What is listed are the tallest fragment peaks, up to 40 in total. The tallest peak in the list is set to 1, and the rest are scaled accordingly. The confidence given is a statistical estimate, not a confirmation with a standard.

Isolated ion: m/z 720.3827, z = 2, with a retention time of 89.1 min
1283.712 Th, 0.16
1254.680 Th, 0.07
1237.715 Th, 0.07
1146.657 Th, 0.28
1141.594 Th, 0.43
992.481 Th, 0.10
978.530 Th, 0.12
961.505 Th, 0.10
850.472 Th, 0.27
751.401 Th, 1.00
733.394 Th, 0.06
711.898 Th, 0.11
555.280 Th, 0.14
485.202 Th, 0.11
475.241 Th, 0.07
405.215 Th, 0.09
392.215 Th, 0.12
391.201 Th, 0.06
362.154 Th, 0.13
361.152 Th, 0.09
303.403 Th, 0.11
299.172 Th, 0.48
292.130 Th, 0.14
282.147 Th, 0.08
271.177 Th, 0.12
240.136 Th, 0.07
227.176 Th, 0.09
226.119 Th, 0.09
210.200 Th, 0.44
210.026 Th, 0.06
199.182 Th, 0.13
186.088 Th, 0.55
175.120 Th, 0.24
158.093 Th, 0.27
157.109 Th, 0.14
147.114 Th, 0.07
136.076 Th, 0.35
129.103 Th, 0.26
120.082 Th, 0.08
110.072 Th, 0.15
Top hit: NAIYQVPVYSGTK
ID confidence: confident
Modified residues: none; Elemental formula: C66H102N16O20; Calculated monoisotopic mass: 1438.7456 Da; Precursor error: +3.6 ppm; Intensity explained: 64%; Neutral mass: 1438.751 Da; Peptide ends: one end was not made by the enzyme; Order not shown by the fragments: N1-A2, P7-V8, S10-T12
Annotation:
| m/z | ion |
|---|---|
| 129.103 | y1-H2O |
| 136.076 | immonium Y |
| 147.114 | y1 |
| 158.093 | a2 |
| 186.088 | b2 |
| 271.177 | a3 |
| 282.147 | b3-NH3 |
| 292.130 | int. YQ |
| 299.172 | b3 |
| 391.201 | int. YQV |
| 392.215 | y4 |
| 405.215 | int. IYQ |
| 555.280 | y5 |
| 733.394 | y7-H2O |
| 751.401 | y7 |
| 850.472 | y8 |
| 961.505 | y9-NH3 |
| 978.530 | y9 |
| 1141.594 | y10 |
| 1254.680 | y11 |

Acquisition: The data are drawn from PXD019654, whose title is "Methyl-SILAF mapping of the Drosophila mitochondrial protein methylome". This one is from Drosophila melanogaster. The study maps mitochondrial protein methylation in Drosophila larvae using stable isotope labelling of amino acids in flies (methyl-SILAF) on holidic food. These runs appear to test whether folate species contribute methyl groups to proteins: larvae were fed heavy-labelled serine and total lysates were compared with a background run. The protease used was trypsin. For these spectra the fragmentation method was HCD.